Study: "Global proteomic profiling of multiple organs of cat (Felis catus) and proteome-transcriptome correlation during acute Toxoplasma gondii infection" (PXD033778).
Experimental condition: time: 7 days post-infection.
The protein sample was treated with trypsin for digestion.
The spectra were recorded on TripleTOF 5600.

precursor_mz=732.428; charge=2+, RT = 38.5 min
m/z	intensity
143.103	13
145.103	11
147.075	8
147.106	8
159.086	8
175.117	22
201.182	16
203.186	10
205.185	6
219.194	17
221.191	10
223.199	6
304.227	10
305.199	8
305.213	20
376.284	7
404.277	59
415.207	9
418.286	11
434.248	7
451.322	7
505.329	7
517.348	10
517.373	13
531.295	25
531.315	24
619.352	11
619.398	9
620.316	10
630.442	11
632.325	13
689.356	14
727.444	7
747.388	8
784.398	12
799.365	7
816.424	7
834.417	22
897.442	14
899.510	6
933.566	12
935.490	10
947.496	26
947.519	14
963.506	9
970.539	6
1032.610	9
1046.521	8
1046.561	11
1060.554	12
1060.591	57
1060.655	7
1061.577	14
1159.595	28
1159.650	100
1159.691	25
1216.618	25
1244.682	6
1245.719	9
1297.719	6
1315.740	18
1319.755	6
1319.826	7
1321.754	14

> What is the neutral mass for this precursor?
The expression (m/z − 1.00728) × 2 evaluates to 1462.841 Da.

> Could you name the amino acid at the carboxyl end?
Arginine, i.e. R.

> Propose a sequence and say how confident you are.
* [iTRAQ8plex]-VLISTDVWAR, 99%

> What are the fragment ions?
mz,ion
404.277,b_1
1060.591,y_9
947.496,y_8
531.295,y_4
175.117,y_1
834.417,y_7
305.213,tag ion
517.373,b_2
933.566,b_6
630.442,b_3
415.207,y_3-17
1032.610,b_7
747.388,y_6
376.284,a_1

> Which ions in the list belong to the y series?
y1, y4, y6, y7, y8 and y9.

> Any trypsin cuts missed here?
Missed sites: 0.